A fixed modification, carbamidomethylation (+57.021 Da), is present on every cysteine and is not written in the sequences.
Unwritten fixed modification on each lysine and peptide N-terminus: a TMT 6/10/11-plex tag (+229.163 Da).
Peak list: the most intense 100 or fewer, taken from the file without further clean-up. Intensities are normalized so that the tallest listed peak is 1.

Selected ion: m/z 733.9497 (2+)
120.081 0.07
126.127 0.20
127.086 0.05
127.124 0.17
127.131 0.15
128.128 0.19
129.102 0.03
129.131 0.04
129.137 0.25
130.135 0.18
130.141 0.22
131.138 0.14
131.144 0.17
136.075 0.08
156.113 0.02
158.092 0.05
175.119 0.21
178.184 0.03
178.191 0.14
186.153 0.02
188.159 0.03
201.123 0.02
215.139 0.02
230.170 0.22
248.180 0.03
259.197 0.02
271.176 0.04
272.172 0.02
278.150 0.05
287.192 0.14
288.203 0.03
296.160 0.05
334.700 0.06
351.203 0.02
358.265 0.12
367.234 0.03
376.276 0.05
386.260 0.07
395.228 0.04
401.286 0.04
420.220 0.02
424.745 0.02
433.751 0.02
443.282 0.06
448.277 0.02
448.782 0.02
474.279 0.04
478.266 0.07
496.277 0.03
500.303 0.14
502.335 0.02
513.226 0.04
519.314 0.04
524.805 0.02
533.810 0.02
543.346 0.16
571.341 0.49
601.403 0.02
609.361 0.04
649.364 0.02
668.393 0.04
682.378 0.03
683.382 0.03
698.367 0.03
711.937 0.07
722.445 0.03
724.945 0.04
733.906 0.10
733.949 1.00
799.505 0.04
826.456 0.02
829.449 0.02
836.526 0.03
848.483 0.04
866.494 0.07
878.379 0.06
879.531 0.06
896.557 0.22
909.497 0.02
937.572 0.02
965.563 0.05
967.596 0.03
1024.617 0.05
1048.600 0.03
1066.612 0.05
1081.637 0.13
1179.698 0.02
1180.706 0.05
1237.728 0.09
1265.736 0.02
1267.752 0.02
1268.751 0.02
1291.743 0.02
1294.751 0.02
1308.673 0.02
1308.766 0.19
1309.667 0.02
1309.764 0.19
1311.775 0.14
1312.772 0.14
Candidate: GVGGAPPTVTLLR (99%)
Mods: only the fixed ones
Elemental formula: C63[13C]4H116N17[15N]O18
Calculated monoisotopic mass: 1465.8820 Da
Explained intensity: 71%
Protein's organism: Homo sapiens
Order not shown by the fragments: P7-T8
Peak assignments: p++ at 733.949, b5 at 571.341, tag reporter at 129.137, y8 at 896.557, tag ion at 230.170, tag reporter at 130.141, y1 at 175.119, tag reporter at 126.127, tag reporter at 128.128, tag reporter at 130.135, tag reporter at 131.144, tag reporter at 127.124, a5 at 543.346, tag reporter at 127.131, tag reporter at 131.138, b4 at 500.303, b1 at 287.192, y11 at 1081.637, a2 at 358.265, b8 at 866.494, b2 at 386.260, y8-NH3 at 879.531, b3 at 443.282, y12 at 1180.706, int. PPT at 296.160, int. PPT-H2O at 278.150, y10 at 1024.617, b9 at 965.563, y1-NH3 at 158.092, b10 at 1066.612, p-H2O++ at 724.945, y2-NH3 at 271.176, int. PPTVTL at 609.361, b8-H2O at 848.483, int. PPTV at 395.228, y7 at 799.505, tag reporter at 129.131, y3 at 401.286, b6 at 668.393, int. PPTVT at 496.277, b10-H2O at 1048.600, y2 at 288.203, y9 at 967.596, a1 at 259.197, a9 at 937.572, b11 at 1179.698, int. TL at 215.139, y5 at 601.403, y4 at 502.335, int. TV at 201.123

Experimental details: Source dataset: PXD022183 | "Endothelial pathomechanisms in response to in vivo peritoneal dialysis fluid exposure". Sample: Homo sapiens. Proteins were digested with trypsin. Instrument: Q Exactive; fragmentation: HCD.